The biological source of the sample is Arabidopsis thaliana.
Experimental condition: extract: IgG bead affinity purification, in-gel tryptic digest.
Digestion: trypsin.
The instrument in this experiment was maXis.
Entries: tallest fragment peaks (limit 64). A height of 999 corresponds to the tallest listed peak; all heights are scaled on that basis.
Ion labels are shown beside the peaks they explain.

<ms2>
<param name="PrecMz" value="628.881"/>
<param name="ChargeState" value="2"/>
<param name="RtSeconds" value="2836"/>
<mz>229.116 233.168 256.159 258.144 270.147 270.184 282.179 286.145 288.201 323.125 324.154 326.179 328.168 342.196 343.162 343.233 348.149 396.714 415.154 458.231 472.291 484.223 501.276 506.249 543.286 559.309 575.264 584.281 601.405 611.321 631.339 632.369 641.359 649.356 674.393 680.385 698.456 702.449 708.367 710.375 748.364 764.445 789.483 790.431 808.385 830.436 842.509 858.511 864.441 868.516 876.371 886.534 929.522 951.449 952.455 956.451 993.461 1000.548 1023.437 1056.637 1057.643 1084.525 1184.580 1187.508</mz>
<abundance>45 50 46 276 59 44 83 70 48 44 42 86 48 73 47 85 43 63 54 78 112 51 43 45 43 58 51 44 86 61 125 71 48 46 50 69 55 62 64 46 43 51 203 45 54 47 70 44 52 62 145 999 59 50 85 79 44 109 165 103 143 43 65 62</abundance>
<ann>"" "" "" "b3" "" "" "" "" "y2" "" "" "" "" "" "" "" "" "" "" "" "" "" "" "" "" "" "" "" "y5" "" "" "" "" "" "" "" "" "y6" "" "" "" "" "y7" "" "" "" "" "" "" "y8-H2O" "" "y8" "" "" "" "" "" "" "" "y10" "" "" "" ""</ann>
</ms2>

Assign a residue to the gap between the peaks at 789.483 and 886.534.
The observed gap, 97.051, agrees with the residue mass of proline (P), 97.053.

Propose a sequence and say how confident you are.
SIGLPSTTVLIR
Est. probability: 0.99

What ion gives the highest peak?
m/z 886.534 is assigned as y8, that is, the last 8 residues (PSTTVLIR), charge 1+.

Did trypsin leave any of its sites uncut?
Missed cleavages: none.